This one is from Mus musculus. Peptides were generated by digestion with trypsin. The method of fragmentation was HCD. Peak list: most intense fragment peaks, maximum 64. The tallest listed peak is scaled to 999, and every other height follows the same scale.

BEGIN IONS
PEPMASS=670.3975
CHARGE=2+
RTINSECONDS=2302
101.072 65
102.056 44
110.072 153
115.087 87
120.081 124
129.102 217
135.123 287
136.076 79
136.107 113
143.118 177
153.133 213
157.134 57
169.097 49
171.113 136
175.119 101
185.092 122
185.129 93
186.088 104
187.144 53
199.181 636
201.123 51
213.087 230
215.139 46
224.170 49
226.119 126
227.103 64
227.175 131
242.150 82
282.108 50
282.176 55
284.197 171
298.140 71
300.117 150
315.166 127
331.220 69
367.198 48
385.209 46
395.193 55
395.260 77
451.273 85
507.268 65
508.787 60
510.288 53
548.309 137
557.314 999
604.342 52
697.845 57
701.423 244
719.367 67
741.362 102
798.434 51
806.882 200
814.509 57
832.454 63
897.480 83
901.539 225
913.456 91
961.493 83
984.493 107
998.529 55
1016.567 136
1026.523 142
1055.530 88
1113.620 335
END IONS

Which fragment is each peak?
m/z 153.133: y1 +K(+6.02)
m/z 282.176: y2 +E
m/z 395.260: y3 +I
m/z 510.288: y4 +D
m/z 701.423: y6 +GK(+6.02)
m/z 814.509: y7 +I
m/z 901.539: y8 +S
m/z 451.273: y8 2+
m/z 1016.567: y9 +D
m/z 508.787: y9 2+
m/z 1113.620: y10 +P
m/z 557.314: y10 2+
m/z 227.175: b2 +LI
m/z 135.123: y1-H2O
m/z 136.107: y1-NH3
m/z 548.309: y10-H2O 2+
m/z 199.181: a2
m/z 143.118: internal-IG-CO
m/z 171.113: internal-IG
m/z 185.092: internal-PD-CO
m/z 201.123: internal-SI
m/z 213.087: internal-PD
m/z 282.108: internal-PDS-H2O
m/z 300.117: internal-PDS
m/z 604.342: internal-PDSIGK(+6.02)
m/z 102.056: imm(E)

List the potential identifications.
LIPDSIGK(+6.02)DIEK(+6.02)
Confidence: confident

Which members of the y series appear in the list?
y1, y2, y3, y4, y6, y7, y8, y9 and y10.

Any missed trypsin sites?
There are none.

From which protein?
Small ribosomal subunit protein eS1 (Rps3a, P97351), residues 188 to 199 (not unique: other genes encoding it, 1).

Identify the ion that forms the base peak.
m/z 557.314 is identified as y10 2+, representing the last 10 residues (PDSIGKDIEK), charge 2+.